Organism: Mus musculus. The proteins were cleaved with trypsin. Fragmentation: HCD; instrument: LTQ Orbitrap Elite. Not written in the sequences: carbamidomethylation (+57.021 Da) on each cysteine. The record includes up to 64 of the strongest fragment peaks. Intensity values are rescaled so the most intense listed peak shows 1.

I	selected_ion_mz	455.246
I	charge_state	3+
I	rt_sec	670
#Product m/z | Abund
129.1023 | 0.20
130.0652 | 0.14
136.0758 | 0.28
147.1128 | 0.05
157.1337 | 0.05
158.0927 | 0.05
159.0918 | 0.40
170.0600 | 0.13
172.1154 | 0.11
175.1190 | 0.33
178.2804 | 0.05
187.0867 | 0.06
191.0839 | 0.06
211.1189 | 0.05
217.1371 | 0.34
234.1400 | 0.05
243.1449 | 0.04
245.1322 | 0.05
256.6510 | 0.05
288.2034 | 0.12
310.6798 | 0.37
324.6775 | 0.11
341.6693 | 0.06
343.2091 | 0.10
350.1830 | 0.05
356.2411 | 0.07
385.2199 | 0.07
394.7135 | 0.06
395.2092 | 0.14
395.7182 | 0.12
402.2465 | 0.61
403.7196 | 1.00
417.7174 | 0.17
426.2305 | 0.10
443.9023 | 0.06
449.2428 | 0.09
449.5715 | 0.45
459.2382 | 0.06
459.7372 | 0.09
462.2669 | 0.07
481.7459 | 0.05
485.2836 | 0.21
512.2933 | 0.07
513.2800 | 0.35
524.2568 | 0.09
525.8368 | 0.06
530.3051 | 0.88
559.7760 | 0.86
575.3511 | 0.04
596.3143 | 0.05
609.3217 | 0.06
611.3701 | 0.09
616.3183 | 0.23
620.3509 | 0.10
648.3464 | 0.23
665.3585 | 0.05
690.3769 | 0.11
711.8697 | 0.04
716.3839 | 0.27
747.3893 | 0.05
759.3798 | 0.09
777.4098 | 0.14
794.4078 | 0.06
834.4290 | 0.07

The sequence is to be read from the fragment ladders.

A neutral mass of 1362.716 Da follows from the precursor at m/z 455.246 with charge 3+.

We read the y series from the C-terminus, starting from water plus a proton (19.018):
y1 175.1190: +156.1012 = R
y2 288.2034: +113.0844 = L/I
y3 402.2465: +114.0431 = N
y4 530.3051: +128.0586 = Q
y5 716.3839: +186.0788 = W
From the end of the y ladder to the whole peptide (MH+): 647.34 = a gap, not read here

b series read N-terminus first; origin at a proton (1.007):
b 356.2411: +355.2338 = a gap, not read here
b 485.2836: +129.0425 = E
b 648.3464: +163.0628 = Y
b 834.4290: +186.0826 = W

Sequence with mass gaps: [gap 355.2338]EYWQNLR. Read L as L or I.

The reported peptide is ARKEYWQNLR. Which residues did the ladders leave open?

355.2338 Da is ARK, whose residues add up to 355.233.
The peptide's calculated mass is 1362.716 Da.

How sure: 0.99
Peak labels:
136.0758,immonium Y
158.0927,y1-NH3
159.0918,immonium W
175.1190,y1
211.1189,b2-NH3
234.1400,b4-H2O^2+
243.1449,b4^2+
288.2034,y2
324.6775,b5^2+
350.1830,y5-NH3^2+
356.2411,b3
385.2199,y3-NH3
402.2465,y3
417.7174,b6^2+
449.2428,precursor-H2O^3+
449.5715,precursor-NH3^3+
481.7459,b7^2+
485.2836,b4
512.2933,y4-H2O
513.2800,y4-NH3
530.3051,y4
620.3509,a5
648.3464,b5
716.3839,y5
834.4290,b6